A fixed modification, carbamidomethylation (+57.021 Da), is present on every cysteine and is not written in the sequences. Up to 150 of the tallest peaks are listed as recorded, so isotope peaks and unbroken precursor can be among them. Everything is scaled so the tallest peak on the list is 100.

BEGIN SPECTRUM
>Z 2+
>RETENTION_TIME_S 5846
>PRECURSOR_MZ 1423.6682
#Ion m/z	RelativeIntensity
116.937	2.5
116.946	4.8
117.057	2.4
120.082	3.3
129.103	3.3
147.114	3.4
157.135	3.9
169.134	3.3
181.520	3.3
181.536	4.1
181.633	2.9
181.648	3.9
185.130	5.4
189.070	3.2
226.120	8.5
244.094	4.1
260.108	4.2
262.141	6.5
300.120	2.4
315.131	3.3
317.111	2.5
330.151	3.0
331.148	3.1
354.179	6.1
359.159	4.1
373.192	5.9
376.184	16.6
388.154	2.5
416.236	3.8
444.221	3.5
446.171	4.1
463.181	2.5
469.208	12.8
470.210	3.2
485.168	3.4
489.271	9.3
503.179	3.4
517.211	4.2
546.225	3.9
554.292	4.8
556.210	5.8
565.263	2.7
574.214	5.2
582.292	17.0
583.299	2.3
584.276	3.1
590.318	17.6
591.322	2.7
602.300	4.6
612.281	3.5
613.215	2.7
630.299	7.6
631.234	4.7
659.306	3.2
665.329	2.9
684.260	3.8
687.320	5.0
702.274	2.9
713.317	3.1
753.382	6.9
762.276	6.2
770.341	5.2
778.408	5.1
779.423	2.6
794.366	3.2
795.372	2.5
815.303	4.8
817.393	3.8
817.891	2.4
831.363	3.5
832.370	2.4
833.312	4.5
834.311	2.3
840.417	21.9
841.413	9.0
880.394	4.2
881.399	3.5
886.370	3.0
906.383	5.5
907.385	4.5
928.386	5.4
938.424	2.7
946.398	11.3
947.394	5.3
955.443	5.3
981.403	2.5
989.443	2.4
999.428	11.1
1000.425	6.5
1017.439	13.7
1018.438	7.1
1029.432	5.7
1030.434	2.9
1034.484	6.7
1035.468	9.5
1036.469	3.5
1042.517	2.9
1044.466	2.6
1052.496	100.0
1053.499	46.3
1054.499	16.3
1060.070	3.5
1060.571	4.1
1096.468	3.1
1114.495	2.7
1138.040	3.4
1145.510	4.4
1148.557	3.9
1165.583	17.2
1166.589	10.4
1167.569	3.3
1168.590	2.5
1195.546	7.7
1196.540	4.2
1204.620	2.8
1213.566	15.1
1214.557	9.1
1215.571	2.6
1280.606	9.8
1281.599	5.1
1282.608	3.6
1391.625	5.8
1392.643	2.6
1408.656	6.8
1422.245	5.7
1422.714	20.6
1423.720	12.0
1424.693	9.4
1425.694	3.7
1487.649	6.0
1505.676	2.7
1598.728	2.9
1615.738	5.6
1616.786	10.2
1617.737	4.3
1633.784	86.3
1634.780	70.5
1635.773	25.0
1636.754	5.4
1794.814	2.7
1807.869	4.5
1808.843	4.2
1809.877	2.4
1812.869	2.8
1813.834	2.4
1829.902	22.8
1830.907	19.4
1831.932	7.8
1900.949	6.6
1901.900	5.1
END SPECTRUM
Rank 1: AIMGAGEGGSDAPVPQQDIPDSYTLNDK [99%]
Modified residues: none
Chemical formula: C120H188N32O46S
Theoretical neutral mass: 2845.3076 Da
Precursor error: +5.0 ppm
Matched intensity: 70%
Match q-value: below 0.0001
Species: Candida albicans
Order not fixed by the main ion series: A1-I2, M3-G4, A5-E7, G9-S10, P15-Q16
Peak labels: [(129.103, "y1-H2O"), (147.114, "y1"), (157.135, "a2"), (185.130, "b2"), (189.070, "int. MG"), (226.120, "int. PQ"), (244.094, "int. QD"), (260.108, "int. MGA"), (262.141, "y2"), (300.120, "int. PDS"), (315.131, "int. GAGE"), (317.111, "int. GGSD"), (354.179, "int. PQQ"), (359.159, "y3-NH3"), (373.192, "b4"), (376.184, "y3"), (469.208, "int. PQQD"), (470.210, "int. PQQD M+1"), (489.271, "y4"), (582.292, "int. PQQDI"), (583.299, "int. PQQDI M+1"), (590.318, "y5"), (591.322, "y5 M+1"), (602.300, "a7"), (612.281, "b7-H2O"), (630.299, "b7"), (665.329, "int. PVPQQD"), (687.320, "b8"), (753.382, "y6"), (817.393, "y14²⁺"), (817.891, "y14²⁺ M+1"), (831.363, "b10"), (832.370, "b10 M+1"), (840.417, "y7"), (841.413, "y7 M+1"), (928.386, "b11-H2O"), (938.424, "y8-NH3"), (946.398, "b11"), (947.394, "b11 M+1"), (955.443, "y8"), (989.443, "a12"), (999.428, "b12-H2O"), (1000.425, "b12-H2O M+1"), (1017.439, "b12"), (1018.438, "b12 M+1"), (1034.484, "y9-H2O"), (1035.468, "y9-NH3"), (1036.469, "y9-NH3 M+1"), (1052.496, "y9"), (1053.499, "y9 M+1"), (1054.499, "y9 M+2"), (1096.468, "b13-H2O"), (1114.495, "b13"), (1148.557, "y10-NH3"), (1165.583, "y10"), (1166.589, "y10 M+1"), (1195.546, "b14-H2O"), (1196.540, "b14-H2O M+1"), (1213.566, "b14"), (1280.606, "y11"), (1281.599, "y11 M+1"), (1282.608, "y11 M+2"), (1408.656, "y12"), (1633.784, "y14"), (1634.780, "y14 M+1"), (1635.773, "y14 M+2"), (1812.869, "y16-NH3"), (1829.902, "y16"), (1830.907, "y16 M+1"), (1900.949, "y17")]

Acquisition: This sample is of Candida albicans origin. Conditions of this sample: material: isolated mitochondria; extract: FASP trypsin digest. The digest was prepared with trypsin. Acquisition: HCD on LTQ Orbitrap Elite.